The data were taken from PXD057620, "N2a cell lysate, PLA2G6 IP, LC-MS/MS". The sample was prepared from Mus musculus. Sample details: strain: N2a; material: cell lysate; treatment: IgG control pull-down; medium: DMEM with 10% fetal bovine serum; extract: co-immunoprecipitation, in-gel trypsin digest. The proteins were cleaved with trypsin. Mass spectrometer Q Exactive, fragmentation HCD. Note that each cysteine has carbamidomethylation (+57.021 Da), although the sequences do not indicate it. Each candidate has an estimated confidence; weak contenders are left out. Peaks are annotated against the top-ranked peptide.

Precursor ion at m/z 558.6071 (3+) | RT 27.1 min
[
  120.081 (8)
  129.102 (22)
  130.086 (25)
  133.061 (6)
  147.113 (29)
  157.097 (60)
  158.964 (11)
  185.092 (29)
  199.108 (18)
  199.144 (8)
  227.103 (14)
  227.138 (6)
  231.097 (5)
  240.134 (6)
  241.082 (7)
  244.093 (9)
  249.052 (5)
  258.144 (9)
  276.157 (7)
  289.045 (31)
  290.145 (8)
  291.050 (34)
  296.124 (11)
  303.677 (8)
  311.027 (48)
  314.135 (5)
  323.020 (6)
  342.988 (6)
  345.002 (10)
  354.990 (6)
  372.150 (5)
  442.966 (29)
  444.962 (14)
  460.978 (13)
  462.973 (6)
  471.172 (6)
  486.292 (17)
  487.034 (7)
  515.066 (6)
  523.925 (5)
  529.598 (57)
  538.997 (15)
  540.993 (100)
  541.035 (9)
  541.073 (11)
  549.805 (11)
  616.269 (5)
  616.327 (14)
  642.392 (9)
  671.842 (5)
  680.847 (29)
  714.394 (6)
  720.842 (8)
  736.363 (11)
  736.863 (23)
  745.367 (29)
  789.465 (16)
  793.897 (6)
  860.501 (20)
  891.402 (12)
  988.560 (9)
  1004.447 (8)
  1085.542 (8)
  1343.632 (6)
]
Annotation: 147.113 [y1 +K]; 276.157 [y2 +E]; 486.292 [y4 +PL]; 642.392 [y5 +R]; 789.465 [y6 +F]; 860.501 [y7 +A]; 988.560 [y8 +Q]; 616.327 [y10++ +DQ]; 680.847 [y11++ +E]; 745.367 [y12++ +E]; 793.897 [y13++ +P]; 529.598 [y13+++]; 185.092 [b2 +SP]; 314.135 [b3 +E]; 129.102 [y1-H2O]; 130.086 [y1-NH3]; 258.144 [y2-H2O]; 549.805 [y9-H2O++]; 671.842 [y11-H2O++]; 736.363 [y12-H2O++]; 736.863 [y12-NH3++]; 296.124 [b3-H2O]; 157.097 [a2]; 372.150 [internal-DQQ]; 471.172 [internal-PEED]; 120.081 [Imm-F]
Rank 1: SPEEDQQAFRPLEK (0.99)
Mods: none | Formula: C72H112N20O26 | Calculated mass: 1672.8057 Da | Precursor mass error: -3.7 ppm | Bond coverage: 11 of 13 | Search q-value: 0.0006 | Neutral mass: 1672.799 Da